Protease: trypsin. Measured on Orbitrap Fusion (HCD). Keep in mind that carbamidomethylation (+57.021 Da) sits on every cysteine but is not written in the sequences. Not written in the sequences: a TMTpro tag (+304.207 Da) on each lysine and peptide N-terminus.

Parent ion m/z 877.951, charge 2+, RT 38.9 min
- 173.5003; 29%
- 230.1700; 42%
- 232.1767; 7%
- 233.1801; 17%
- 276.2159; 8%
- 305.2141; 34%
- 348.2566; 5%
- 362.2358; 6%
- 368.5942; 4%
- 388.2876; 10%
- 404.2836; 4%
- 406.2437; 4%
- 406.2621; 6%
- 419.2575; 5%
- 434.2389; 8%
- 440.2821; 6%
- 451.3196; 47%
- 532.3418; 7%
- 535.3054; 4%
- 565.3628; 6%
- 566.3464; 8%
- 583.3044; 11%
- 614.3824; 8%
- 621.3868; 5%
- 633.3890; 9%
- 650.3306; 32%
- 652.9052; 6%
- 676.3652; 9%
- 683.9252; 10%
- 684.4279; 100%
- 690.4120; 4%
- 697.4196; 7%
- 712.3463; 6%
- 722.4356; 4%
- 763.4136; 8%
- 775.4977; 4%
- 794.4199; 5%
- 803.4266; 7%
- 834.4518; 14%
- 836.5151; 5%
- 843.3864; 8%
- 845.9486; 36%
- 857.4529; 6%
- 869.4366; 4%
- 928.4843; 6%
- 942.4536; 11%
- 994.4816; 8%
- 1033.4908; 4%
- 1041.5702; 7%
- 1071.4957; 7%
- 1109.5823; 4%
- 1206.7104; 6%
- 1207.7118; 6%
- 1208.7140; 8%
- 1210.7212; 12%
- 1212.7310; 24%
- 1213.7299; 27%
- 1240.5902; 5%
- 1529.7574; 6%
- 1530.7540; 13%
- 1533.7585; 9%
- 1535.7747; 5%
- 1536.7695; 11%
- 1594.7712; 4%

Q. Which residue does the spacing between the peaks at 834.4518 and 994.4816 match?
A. The gap comes to 160.0298. The residue that fits is cysteine (C) with carbamidomethylation, residue mass 160.0306.

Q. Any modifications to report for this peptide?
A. Yes, the following: oxidation on M7.

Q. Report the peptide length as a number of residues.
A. Residues: 9.

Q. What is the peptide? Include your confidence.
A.
#1 TEDLACM[+15.9949]YK (prob. 99%)

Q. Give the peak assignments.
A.
ion	m/z
whole tag	305.21
b1	406.26
y1	451.32
b2	535.31
y2	614.38
b3	650.33
y3-CH4SO	697.42
b4	763.41
b5	834.45
precursor-CH4SO(2+)	845.95
y4-CH4SO	857.45
precursor-NH3(2+)	869.44
y5-CH4SO	928.48
b6	994.48
y6-CH4SO	1041.57
b8-CH4SO	1240.59
Probably co-isolated: YDEMVESM[+15.9949]K (2+), giving b2 583.30, b3 712.35, b4 843.39, b5 942.45, b6 1071.50